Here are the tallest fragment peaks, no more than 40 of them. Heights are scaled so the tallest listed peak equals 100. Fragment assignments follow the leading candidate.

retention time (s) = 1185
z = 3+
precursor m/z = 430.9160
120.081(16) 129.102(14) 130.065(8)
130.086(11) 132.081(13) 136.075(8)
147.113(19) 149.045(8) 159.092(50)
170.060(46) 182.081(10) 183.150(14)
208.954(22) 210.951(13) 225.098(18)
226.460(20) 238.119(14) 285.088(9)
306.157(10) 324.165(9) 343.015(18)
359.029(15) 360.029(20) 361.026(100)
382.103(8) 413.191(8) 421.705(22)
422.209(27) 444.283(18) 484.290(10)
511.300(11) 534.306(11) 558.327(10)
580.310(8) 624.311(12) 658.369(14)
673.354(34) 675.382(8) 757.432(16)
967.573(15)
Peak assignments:
120.08: Imm-F
129.10: y1-H2O
130.09: y1-NH3
147.11: y1
306.16: b3-H2O
324.17: b3
484.29: y9^2
511.30: y5
534.31: b5
658.37: y6
757.43: y7
967.57: y9
Proposed peptides:
  VSHPIVFGHAVK (fairly confident)
Calculated monoisotopic mass: 1289.7244 Da; Residues the ladder does not order: V1-H3, P4-I5, G8-V11

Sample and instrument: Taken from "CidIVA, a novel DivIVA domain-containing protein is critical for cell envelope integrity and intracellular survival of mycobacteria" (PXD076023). Conditions of this sample: organism: Mycobacterium smegmatis; material: cell lysate immunoprecipitate; treatment: anti-FLAG pull-down; time: 12 h growth. Peptides were generated by digestion with trypsin. Setup: orbitrap, HCD.